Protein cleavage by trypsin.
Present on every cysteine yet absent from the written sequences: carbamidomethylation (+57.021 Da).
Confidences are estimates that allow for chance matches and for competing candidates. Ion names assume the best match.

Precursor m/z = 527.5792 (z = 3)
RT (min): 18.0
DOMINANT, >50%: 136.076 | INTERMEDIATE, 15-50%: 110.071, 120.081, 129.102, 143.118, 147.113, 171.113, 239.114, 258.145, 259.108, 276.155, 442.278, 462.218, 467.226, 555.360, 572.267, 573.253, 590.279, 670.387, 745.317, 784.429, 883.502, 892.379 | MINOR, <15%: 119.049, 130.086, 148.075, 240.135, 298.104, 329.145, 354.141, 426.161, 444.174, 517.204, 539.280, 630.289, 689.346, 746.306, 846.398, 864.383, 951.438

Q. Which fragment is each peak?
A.
- imm. H, 110.071
- imm. F, 120.081
- y1-H2O, 129.102
- y1-NH3, 130.086
- imm. Y, 136.076
- y1, 147.113
- internal TH, 239.114
- y2-H2O, 258.145
- b4²⁺, 259.108
- y2, 276.155
- internal DTH, 354.141
- internal QADE, 444.174
- y4, 462.218
- y8-H2O²⁺, 467.226
- b4, 517.204
- y5-H2O, 572.267
- y5-NH3, 573.253
- y5, 590.279
- b5, 630.289
- y6, 689.346
- b6, 745.317
- a7, 864.383
- b7, 892.379
- y8, 951.438

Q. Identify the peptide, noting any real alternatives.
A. YDTHIDFVQADEK, high, 99%

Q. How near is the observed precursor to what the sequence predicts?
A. By calculation the m/z is 527.5791, which means an error of +0.2 ppm.

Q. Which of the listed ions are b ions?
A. b4, b5, b6 and b7.

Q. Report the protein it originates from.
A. Polyamine aminopropyltransferase (speE, O25503, Helicobacter pylori), residues 93 to 105.